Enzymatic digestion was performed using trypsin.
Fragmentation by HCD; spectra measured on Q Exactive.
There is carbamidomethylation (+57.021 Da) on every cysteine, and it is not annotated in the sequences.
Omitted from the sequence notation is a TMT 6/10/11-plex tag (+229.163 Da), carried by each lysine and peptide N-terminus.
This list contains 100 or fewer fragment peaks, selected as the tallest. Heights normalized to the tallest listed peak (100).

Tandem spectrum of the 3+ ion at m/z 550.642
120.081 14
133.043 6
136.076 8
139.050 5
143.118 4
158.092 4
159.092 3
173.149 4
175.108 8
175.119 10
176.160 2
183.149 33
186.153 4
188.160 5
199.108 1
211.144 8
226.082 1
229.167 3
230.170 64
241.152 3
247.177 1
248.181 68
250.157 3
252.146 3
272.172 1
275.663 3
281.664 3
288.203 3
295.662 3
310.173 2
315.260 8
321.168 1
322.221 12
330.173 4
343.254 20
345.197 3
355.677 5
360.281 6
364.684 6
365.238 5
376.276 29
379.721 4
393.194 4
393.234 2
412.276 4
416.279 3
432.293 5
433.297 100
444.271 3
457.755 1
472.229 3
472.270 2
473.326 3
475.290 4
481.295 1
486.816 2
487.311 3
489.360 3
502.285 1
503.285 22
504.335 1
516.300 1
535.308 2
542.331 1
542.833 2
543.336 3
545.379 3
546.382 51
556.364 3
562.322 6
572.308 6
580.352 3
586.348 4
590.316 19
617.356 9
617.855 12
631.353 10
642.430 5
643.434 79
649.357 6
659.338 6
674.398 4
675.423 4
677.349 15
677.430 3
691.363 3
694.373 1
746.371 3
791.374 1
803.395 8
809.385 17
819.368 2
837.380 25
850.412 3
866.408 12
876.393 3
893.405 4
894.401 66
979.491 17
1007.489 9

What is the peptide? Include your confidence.
- LCSSCGLPLGK: 0.99

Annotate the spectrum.
y2+ (433.297), y4+ (643.434), b6+ (894.401), cleaved tag (230.170), y3+ (546.382), int(LP-CO) (183.149), y1+ (376.276), b5+ (837.380), b2+ (503.285), b1+ (343.254), b3+ (590.316), a5+ (809.385), a7+ (979.491), b4+ (677.349), a6+ (866.408), y4++ (322.221), b7+ (1007.489), a1+ (315.260), int(LP) (211.144), imm. C(cam) (133.043), b4-H2O+ (659.338), a3+ (562.322), a4+ (649.357), b3-H2O+ (572.308), a2+ (475.290), b6-H2O+ (876.393), b5-H2O+ (819.368)

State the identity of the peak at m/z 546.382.
m/z 546.382 is due to y3+, that is, the last 3 residues (LGK), charge 1+.

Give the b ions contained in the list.
b1, b2, b3, b4, b5, b6 and b7.

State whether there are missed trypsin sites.
Count: 0.

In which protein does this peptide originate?
LIM and calponin homology domains-containing protein 1 (LIMCH1, Q9UPQ0), residues 1012 to 1022.